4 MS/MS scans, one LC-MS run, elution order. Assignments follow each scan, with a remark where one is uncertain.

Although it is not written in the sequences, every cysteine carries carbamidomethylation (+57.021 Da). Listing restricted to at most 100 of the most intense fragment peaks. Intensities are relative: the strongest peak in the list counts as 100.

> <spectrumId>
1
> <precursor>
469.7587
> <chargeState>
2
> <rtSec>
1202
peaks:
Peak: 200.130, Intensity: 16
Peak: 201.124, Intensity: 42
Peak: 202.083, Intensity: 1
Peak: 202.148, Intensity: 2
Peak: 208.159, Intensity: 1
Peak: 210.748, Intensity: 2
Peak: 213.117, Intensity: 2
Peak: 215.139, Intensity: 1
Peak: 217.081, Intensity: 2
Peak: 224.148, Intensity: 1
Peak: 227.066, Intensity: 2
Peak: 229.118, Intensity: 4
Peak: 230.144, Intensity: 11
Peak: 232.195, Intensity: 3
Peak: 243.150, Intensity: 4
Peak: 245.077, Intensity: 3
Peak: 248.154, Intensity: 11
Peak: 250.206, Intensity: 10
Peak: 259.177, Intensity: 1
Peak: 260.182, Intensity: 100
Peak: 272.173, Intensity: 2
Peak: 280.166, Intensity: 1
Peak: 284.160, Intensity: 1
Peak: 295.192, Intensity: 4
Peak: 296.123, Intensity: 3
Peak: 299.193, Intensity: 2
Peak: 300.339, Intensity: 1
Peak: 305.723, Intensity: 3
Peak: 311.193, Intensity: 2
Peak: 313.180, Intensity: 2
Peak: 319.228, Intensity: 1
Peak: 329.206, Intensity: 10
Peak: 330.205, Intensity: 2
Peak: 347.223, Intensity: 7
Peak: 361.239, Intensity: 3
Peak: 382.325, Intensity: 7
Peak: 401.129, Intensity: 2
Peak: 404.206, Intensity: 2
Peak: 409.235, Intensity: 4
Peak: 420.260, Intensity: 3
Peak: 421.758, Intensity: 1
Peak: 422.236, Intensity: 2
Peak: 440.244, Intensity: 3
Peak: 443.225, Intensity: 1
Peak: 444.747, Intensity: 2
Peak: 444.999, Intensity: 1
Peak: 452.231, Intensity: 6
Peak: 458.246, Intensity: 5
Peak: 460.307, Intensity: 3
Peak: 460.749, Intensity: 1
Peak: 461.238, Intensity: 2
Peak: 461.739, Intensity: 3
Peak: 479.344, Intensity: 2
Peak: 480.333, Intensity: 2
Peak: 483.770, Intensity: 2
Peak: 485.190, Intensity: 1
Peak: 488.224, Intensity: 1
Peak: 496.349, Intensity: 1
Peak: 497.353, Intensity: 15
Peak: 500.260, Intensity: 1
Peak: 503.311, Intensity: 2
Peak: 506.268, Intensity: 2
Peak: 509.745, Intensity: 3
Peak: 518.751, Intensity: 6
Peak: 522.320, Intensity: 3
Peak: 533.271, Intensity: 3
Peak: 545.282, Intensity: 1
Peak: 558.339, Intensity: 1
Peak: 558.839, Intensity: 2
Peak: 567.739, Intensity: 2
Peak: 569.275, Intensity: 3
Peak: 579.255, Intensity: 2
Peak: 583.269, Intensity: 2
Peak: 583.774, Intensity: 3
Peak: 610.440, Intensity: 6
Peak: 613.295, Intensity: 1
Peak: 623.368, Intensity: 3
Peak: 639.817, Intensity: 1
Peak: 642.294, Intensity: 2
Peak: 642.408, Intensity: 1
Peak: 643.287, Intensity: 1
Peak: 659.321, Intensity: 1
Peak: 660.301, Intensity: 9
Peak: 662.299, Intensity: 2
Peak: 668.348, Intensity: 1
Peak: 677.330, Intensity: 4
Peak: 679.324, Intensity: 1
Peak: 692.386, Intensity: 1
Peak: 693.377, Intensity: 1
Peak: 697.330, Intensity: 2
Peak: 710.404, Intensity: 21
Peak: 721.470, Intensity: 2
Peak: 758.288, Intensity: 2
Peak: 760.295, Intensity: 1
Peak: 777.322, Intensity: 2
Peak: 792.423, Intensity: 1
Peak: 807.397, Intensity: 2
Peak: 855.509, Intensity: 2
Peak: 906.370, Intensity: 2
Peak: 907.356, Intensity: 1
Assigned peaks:
m/z 201.12: a2
m/z 208.16: y2
m/z 229.12: b2
m/z 295.19: y3
m/z 409.24: y4
m/z 460.75: precursor-H2O(2+)
m/z 461.24: precursor-NH3(2+)
m/z 522.32: y5
m/z 623.37: y6
m/z 692.39: y7-H2O
m/z 693.38: y7-NH3
m/z 710.40: y7
Possible sequences:
1) DISTLNSGK(+4) (85%)

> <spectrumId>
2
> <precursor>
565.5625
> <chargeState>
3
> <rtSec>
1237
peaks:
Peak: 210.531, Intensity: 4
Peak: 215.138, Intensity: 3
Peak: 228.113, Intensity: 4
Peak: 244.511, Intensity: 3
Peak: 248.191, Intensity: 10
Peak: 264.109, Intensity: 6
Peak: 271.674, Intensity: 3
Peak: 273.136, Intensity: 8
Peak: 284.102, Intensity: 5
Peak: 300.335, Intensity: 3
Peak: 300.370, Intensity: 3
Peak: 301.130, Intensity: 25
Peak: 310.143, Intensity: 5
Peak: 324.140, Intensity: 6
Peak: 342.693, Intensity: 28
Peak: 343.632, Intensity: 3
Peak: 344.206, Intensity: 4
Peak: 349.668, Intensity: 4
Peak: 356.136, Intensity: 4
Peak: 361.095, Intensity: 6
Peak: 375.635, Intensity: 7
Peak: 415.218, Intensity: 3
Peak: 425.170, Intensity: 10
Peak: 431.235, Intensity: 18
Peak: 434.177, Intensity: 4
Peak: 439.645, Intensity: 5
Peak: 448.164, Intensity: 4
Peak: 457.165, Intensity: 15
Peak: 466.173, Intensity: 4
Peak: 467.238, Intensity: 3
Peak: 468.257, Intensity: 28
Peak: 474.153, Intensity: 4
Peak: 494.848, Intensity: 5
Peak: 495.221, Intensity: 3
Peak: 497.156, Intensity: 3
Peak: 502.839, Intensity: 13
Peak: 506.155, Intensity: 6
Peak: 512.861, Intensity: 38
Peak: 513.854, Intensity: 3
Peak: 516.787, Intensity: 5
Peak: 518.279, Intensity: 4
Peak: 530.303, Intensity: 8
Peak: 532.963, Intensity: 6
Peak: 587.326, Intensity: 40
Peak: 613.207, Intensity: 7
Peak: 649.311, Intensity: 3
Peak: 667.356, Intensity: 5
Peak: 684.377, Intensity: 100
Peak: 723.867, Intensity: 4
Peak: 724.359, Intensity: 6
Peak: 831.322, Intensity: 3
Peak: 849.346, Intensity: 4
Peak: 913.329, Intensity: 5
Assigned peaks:
m/z 273.14: a2
m/z 301.13: b2
m/z 342.69: y6(2+)
m/z 344.21: y2
m/z 356.14: b6-H3PO4(2+)
m/z 431.24: y3
m/z 457.17: b8-H3PO4(2+)
m/z 506.16: b8(2+)
m/z 530.30: y4
m/z 587.33: y5
m/z 667.36: y6-NH3
m/z 684.38: y6
m/z 913.33: b8-H3PO4
Possible sequences:
1) YHGHS(ph)M(ox)SDPGVSYR(+6) (80%)
2) YHGHSM(ox)S(ph)DPGVSYR(+6) (15%)

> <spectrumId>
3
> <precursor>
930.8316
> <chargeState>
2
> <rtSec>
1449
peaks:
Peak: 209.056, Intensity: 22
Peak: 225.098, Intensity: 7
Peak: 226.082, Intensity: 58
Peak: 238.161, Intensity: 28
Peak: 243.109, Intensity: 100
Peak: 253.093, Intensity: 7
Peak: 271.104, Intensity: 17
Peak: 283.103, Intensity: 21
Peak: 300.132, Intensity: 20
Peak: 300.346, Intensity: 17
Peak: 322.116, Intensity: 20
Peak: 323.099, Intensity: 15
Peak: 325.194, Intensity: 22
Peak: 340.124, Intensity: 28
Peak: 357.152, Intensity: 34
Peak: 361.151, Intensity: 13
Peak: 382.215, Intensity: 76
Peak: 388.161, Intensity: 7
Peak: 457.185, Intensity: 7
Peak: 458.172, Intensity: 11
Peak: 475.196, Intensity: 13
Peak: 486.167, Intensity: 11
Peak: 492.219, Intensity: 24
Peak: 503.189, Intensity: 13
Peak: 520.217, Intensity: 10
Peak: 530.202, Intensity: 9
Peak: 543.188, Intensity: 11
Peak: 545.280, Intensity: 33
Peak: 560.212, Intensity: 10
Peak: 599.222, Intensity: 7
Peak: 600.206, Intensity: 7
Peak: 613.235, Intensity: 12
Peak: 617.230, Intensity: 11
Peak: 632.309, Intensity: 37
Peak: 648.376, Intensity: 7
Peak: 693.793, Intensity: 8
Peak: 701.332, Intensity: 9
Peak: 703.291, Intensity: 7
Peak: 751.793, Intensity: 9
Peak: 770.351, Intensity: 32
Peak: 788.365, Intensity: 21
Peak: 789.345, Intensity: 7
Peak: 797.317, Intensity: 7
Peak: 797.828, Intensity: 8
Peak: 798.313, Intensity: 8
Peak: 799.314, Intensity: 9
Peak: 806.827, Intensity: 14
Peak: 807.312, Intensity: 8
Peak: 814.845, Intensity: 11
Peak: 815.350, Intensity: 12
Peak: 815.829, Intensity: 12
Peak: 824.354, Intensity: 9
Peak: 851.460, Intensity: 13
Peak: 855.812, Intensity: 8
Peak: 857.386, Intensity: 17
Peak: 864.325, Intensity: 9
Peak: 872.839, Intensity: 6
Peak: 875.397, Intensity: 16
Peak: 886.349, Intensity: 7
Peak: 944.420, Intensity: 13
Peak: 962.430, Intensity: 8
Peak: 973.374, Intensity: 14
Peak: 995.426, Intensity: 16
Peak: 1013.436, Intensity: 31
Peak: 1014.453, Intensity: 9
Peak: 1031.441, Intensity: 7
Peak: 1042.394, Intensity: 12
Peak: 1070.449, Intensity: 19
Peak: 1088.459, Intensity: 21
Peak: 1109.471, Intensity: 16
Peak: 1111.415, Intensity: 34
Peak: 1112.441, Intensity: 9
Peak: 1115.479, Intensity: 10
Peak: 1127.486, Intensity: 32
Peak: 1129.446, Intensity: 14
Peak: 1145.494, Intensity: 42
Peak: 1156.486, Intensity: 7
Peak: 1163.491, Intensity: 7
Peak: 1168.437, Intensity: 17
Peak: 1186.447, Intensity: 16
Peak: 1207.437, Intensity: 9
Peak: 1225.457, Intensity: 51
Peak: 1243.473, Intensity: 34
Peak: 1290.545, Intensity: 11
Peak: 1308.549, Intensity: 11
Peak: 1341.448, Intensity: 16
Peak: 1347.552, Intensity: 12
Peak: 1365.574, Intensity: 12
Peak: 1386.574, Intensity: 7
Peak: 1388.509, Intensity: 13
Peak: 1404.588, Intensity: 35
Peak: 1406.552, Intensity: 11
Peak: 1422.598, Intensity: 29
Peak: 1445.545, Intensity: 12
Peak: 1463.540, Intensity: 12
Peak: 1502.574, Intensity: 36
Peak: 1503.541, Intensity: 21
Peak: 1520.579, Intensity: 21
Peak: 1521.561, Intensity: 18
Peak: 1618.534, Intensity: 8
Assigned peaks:
m/z 225.10: b2-H2O
m/z 226.08: b2-NH3
m/z 238.16: y2
m/z 243.11: b2
m/z 283.10: b3-NH3
m/z 300.13: b3
m/z 325.19: y3
m/z 340.12: b4-NH3
m/z 357.15: b4
m/z 382.22: y4
m/z 492.22: a5
m/z 503.19: b5-NH3
m/z 520.22: b5
m/z 545.28: y5
m/z 560.21: b6-NH3
m/z 617.23: b7-NH3
m/z 632.31: y6
m/z 701.33: y7-H3PO4
m/z 788.37: y8-H3PO4
m/z 799.31: y7
m/z 875.40: y9-H3PO4
m/z 886.35: y8
m/z 962.43: y10-H3PO4
m/z 973.37: y9
m/z 1042.39: y10-H2O
m/z 1186.45: y12-H3PO4
m/z 1243.47: y13-H3PO4
m/z 1341.45: y13
m/z 1520.58: y16-H3PO4
Possible sequences:
1) NQGGYGGS(ph)SSSS(ph)SYGSGR(+6) (60%)
2) NQGGYGGSS(ph)SSS(ph)SYGSGR(+6) (30%)
3) NQGGYGGS(ph)SSSSS(ph)YGSGR(+6) (5%)

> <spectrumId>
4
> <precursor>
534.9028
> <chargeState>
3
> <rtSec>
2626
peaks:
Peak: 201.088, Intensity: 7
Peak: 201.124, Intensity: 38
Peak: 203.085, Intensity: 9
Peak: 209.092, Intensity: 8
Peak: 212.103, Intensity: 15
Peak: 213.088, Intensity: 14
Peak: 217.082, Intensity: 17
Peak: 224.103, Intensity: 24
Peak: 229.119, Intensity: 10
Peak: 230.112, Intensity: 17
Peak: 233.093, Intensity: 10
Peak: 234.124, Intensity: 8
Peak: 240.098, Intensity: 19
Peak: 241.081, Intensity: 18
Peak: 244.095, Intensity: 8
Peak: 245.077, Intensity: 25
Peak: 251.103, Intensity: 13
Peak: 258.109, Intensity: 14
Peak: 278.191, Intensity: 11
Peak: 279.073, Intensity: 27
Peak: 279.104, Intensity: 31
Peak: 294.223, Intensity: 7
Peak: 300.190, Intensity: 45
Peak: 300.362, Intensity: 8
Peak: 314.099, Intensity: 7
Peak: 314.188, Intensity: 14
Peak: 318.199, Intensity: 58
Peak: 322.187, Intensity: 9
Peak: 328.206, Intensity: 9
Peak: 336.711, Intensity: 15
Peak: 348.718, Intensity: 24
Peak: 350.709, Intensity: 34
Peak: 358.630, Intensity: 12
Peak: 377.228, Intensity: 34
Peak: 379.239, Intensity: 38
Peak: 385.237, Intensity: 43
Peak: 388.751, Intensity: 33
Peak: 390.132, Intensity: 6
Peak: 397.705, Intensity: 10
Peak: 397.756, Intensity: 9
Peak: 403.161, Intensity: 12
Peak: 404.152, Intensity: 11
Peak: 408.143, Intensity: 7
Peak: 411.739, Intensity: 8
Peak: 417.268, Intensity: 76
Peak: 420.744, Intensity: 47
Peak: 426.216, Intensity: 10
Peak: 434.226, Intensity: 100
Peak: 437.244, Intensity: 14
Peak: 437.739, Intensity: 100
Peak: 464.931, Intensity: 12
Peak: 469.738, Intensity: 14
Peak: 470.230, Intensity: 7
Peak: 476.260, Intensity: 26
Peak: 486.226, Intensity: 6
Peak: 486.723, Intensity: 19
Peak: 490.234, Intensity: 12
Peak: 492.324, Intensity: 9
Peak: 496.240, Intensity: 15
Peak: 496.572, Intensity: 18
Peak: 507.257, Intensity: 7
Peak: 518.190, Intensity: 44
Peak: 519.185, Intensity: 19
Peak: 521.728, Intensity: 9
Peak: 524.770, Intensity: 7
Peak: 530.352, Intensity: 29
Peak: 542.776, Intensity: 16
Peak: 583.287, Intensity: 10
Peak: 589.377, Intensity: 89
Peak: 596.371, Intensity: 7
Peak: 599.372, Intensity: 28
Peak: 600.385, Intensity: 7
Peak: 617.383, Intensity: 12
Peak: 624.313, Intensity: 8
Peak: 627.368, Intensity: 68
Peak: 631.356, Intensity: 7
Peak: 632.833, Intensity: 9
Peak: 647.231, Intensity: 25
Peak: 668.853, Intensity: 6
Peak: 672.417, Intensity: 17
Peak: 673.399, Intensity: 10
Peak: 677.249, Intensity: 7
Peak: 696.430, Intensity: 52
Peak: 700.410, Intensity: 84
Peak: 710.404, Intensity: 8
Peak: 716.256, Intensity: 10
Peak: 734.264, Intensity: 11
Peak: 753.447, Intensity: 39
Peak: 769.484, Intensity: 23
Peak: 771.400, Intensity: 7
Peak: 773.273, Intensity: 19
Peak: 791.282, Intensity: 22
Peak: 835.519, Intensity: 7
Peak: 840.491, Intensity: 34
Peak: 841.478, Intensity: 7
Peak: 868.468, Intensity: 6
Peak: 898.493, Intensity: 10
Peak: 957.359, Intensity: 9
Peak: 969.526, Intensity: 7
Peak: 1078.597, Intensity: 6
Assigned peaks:
m/z 230.11: a2
m/z 240.10: b2-H2O
m/z 241.08: b2-NH3
m/z 258.11: b2
m/z 300.19: y5-H3PO4(2+)
m/z 318.20: y2
m/z 348.72: y6-H3PO4(2+)
m/z 377.23: y7-H3PO4(2+)
m/z 390.13: internal-EYD-H2O
m/z 397.71: y6(2+)
m/z 403.16: b3-H2O
m/z 408.14: internal-EYD
m/z 417.27: y3
m/z 420.74: y8-H3PO4(2+)
m/z 426.22: y7(2+)
m/z 518.19: b4-H2O
m/z 530.35: y4
m/z 542.78: y10-H3PO4(2+)
m/z 599.37: y5-H3PO4
m/z 624.31: y11-H3PO4(2+)
m/z 647.23: b5-H2O
m/z 696.43: y6-H3PO4
m/z 734.26: b6-H2O
m/z 753.45: y7-H3PO4
m/z 791.28: b7-H2O
m/z 969.53: y9-H3PO4
Possible sequences:
1) QEYDESGPS(ph)IVHR(+6) (99%)

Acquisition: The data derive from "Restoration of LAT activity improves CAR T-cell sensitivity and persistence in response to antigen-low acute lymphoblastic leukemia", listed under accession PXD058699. Organism: Homo sapiens. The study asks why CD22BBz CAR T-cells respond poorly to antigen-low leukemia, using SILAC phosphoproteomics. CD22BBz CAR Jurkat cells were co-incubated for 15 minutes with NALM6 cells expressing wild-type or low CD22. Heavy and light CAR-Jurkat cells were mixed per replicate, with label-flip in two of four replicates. SDS/TCEP lysis, SP3 digestion with Lys-C/trypsin, TiO2 then Fe-NTA phosphopeptide enrichment, high-pH C18 fractionation into 12 concatenated fractions; SILAC (light/medium/heavy) analysed on Q Exactive HF-X. Recorded for this sample: strain: Jurkat (CD22BBz CAR clone) co-incubated with NALM6; material: cells; time: 15 min co-incubation; extract: phosphopeptides (TiO2 and Fe-NTA enrichment); fraction: high pH fraction 6. The peptides come from proteins digested with trypsin. These are HCD spectra acquired on Q Exactive HF-X.